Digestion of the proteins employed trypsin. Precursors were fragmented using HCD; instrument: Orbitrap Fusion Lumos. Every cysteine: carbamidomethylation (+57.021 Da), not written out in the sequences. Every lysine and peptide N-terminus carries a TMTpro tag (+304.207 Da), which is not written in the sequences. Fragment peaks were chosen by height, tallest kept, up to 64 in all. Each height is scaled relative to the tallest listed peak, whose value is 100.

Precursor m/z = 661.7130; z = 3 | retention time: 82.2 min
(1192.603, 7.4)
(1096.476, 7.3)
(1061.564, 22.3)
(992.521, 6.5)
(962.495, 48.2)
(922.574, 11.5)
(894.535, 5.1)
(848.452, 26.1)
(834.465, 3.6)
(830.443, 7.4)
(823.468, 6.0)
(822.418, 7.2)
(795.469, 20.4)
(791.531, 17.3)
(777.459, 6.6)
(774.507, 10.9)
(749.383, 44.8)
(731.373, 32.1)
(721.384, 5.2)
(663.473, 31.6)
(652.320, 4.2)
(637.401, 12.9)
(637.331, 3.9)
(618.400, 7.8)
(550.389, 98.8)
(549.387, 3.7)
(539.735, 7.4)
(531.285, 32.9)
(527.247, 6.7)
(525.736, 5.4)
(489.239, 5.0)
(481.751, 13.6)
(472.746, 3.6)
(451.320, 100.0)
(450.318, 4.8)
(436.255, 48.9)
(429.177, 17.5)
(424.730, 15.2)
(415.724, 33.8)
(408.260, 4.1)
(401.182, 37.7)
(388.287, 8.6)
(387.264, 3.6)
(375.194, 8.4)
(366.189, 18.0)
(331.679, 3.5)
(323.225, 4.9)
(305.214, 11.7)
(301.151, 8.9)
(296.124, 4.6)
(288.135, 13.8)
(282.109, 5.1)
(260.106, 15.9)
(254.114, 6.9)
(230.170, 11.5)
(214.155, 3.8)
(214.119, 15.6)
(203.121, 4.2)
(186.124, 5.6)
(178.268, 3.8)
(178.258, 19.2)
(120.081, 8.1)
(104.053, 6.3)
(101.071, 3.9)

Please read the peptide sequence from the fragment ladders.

Neutral mass 1982.117 Da (precursor m/z 661.7130, 3+).

Reading from the C-terminal end, the y series starts at water plus a proton (19.018):
y1 451.320: +432.302 = K(+304.21)
y2 550.389: +99.069 = V
y3 663.473: +113.084 = L/I
y4 791.531: +128.058 = Q
y5 922.574: +131.043 = M
Last y -> MH+ (whole peptide): 1060.55 = a gap, not read here

In the b series, reading runs from the N-terminus and begins at a proton (1.007):
b1 436.255: +435.248 = M with the terminal +304.21
b 749.383: +313.128 = a gap, not read here
b 848.452: +99.069 = V
b 962.495: +114.043 = N
b 1061.564: +99.069 = V
b 1192.603: +131.039 = M

The steps fix M(313.128 Da)VNVMQLVK, where a mass stands for residues that they leave open. L stands for leucine or isoleucine, which have the same mass.

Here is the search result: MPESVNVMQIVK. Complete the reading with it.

313.128 = PES (calculated 313.127)
Its calculated mass is 1982.119 Da, and the precursor gives 1982.117.

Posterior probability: 99%
Interpreted peaks:
| m/z | ion |
|---|---|
| 101.071 | Q immonium |
| 104.053 | M immonium |
| 186.124 | internal VN-CO |
| 214.119 | internal VN |
| 260.106 | internal MQ |
| 301.151 | internal SVN |
| 305.214 | intact tag |
| 408.260 | a1 |
| 436.255 | b1 |
| 451.320 | y1 |
| 527.247 | internal PESVN |
| 550.389 | y2 |
| 663.473 | y3 |
| 721.384 | a4 |
| 731.373 | b4-H2O |
| 749.383 | b4 |
| 774.507 | y4-NH3 |
| 791.531 | y4 |
| 830.443 | b5-H2O |
| 848.452 | b5 |
| 922.574 | y5 |
| 962.495 | b6 |
| 1061.564 | b7 |
| 1192.603 | b8 |